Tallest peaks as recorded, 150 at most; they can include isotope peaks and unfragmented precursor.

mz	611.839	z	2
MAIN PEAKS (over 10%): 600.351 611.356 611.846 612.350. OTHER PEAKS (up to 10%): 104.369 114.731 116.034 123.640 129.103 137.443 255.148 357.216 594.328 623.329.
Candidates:
- TLRHDPTVAGR (60%)
Peak labels:
600.351  y6
623.329  b5

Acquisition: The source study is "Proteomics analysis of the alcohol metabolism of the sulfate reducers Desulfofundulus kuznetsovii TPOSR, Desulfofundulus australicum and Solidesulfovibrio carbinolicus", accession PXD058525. Sample conditions: material: cells; genotype: wild type; treatment: electron donor: ethanol; dose: 20 mM; medium: sulfate basal medium with cobalt and vitamin B12; time: mid-exponential phase. Proteolysis: trypsin. The peptide ions were fragmented by HCD; the mass spectrometer was Orbitrap Exploris 480.